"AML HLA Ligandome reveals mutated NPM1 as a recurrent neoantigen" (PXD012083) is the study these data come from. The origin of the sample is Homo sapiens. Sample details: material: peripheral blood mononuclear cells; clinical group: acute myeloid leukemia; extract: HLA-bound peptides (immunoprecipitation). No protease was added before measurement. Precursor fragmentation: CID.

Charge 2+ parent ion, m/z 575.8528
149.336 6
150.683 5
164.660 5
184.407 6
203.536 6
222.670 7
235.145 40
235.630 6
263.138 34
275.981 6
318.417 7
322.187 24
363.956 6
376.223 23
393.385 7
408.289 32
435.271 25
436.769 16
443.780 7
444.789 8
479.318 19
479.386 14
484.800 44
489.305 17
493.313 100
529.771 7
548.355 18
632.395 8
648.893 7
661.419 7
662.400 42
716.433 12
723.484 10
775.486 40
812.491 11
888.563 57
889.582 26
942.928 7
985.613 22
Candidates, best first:
* YVILNILRF, 99%
Modifications: none; Elemental formula: C57H91N13O12; Theoretical neutral mass: 1149.6910 Da; Precursor mass error: +0.0 ppm; Bonds covered: 7 of 8; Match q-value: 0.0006; Protein: Ribosome quality control complex subunit NEMF (NEMF, O60524); Location: 129-137; Protein's organism: Homo sapiens; Neutral mass: 1149.691 Da; Order not shown by the fragments: Y1-V2
Labelled peaks:
235.15  a2
263.14  b2
322.19  y2
376.22  b3
435.27  y3
444.79  y7(2+)
484.80  b8-NH3(2+)
489.31  b4
493.31  b8(2+)
548.36  y4
662.40  y5
716.43  b6
775.49  y6
812.49  b7-NH3
888.56  y7
985.61  b8